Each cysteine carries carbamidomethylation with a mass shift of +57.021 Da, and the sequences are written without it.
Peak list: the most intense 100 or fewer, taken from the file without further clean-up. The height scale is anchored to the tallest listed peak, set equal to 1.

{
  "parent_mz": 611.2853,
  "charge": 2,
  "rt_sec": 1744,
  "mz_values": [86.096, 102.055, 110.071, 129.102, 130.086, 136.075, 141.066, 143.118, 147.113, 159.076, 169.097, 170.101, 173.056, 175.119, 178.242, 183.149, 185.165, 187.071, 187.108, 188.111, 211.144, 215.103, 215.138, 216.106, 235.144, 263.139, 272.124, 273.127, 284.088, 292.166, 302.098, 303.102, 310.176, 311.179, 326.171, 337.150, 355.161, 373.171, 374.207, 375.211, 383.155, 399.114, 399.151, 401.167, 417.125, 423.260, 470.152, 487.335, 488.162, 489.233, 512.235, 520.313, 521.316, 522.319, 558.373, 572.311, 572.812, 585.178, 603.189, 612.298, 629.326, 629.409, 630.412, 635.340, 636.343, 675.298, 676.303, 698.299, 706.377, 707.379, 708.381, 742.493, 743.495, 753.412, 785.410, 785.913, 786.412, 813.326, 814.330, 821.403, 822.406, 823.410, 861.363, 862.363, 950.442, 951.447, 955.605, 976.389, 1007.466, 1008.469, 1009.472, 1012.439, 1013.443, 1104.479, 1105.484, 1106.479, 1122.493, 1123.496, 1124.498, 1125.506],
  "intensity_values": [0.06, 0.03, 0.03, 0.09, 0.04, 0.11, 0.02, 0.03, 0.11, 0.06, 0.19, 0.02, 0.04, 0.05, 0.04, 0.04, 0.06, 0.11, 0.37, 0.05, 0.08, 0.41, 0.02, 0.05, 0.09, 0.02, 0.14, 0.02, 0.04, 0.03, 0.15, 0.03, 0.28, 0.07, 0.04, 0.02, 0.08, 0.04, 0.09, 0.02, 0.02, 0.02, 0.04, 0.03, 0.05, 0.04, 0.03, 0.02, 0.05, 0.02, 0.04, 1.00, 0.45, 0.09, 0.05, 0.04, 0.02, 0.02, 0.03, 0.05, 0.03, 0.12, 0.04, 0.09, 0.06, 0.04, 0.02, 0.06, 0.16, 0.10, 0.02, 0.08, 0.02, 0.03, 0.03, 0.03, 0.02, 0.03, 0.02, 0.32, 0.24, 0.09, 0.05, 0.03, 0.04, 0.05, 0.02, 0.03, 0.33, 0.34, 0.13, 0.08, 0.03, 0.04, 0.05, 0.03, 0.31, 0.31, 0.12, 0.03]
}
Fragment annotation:
| m/z | ion |
|---|---|
| 147.113 | y1 +K |
| 310.176 | y2 +Y |
| 423.260 | y3 +L |
| 520.313 | y4 +P |
| 635.340 | y5 +D |
| 706.377 | y6 +A |
| 821.403 | y7 +D |
| 950.442 | y8 +E |
| 1007.466 | y9 +G |
| 1122.493 | y10 +N[+0.9840] |
| 215.103 | b2 +VN[+0.9840] |
| 272.124 | b3 +G |
| 401.167 | b4 +E |
| 129.102 | y1-H2O |
| 130.086 | y1-NH3 |
| 292.166 | y2-H2O |
| 1104.479 | y10-H2O |
| 383.155 | b4-H2O |
| 187.108 | a2 |
| 373.171 | a4 |
| 159.076 | GE-CO internal |
| 173.056 | N[+0.9840]G internal |
| 183.149 | PL-CO internal |
| 187.071 | GE internal |
| 211.144 | PL internal |
| 284.088 | N[+0.9840]GE-H2O internal |
| 302.098 | N[+0.9840]GE internal |
| 326.171 | DPL internal |
| 374.207 | PLY internal |
| 399.151 | DADP internal |
| 417.125 | N[+0.9840]GED internal |
| 489.233 | DPLY internal |
| 86.096 | immonium L/I |
| 102.055 | immonium E |
| 136.075 | immonium Y |
| 188.111 | a2+i |
| 216.106 | b2+i |
| 273.127 | b3+i |
| 303.102 | N[+0.9840]GE internal+i |
| 311.179 | y2+i |
| 375.211 | PLY internal+i |
| 521.316 | y4+i |
| 522.319 | y4+2i |
| 636.343 | y5+i |
| 707.379 | y6+i |
| 708.381 | y6+2i |
| 822.406 | y7+i |
| 823.410 | y7+2i |
| 951.447 | y8+i |
| 1008.469 | y9+i |
| 1009.472 | y9+2i |
| 1105.484 | y10-H2O+i |
| 1106.479 | y10-H2O+2i |
| 1123.496 | y10+i |
| 1124.498 | y10+2i |
| 1125.506 | y10+3i |
Potential peptides:
1. VN[+0.9840]GEDADPLYK, probability 0.99
Formula: C53H80N12O21 | Calculated monoisotopic mass: 1220.5561 Da | Precursor error: -0.0 ppm | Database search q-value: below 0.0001 | Stretches of unproven order: none

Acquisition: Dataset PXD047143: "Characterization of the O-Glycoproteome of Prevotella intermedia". Organism: Prevotella intermedia ATCC 25611 = DSM 20706. Recorded for this sample: strain: ATCC 25611. Protein digestion was performed with trypsin. Instrument: Orbitrap Fusion Lumos; fragmentation: HCD.